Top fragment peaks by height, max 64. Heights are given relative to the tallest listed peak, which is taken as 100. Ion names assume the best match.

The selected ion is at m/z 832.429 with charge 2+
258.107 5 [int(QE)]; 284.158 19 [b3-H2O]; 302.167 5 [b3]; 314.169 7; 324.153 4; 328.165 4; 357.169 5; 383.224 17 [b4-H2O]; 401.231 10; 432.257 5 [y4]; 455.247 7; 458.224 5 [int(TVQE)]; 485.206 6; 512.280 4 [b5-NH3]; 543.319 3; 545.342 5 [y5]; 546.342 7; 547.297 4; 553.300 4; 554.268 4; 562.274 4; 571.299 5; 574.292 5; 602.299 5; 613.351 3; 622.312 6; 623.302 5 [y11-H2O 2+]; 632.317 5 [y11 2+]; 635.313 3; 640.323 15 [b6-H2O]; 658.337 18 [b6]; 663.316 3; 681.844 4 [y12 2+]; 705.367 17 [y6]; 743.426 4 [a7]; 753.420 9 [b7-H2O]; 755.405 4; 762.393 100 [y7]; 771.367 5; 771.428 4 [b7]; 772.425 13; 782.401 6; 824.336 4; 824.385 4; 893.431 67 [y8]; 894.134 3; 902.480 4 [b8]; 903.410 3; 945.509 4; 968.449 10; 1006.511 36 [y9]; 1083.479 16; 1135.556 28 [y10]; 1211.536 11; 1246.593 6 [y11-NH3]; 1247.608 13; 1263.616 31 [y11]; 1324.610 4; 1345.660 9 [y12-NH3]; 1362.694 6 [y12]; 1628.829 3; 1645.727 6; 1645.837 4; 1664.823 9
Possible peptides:
- SITVQELMGC[Carbamidomethyl]LGVTR (0.99)
Modifications: carbamidomethylation on C10
Formula: C69H122N20O23S2
Share of listed intensity explained: 66%
From protein: SPARC-related modular calcium-binding protein 2 (Smoc2, Q8CD91)
Species: Mus musculus
Order not fixed by the main ion series: S1-T3, G12-R15

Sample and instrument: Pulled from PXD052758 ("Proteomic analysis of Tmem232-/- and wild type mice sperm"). The biological source of the sample is Mus musculus. The study asks how loss of the transmembrane protein TMEM232 causes immotile, malformed sperm and male infertility in mice. Sperm from caudal epididymides of three Tmem232 knockout and three wild-type adult mice were compared by TMT-labelled quantitative proteomics. Conditions of this sample: material: sperm from caudal epididymis; time: 8 weeks old; multiplexed genotypes: Tmem232 knockout and wild type. Protease: trypsin. Data acquired on timsTOF Pro. Fragments with a clear isotope pattern were recalculated as singly charged ions.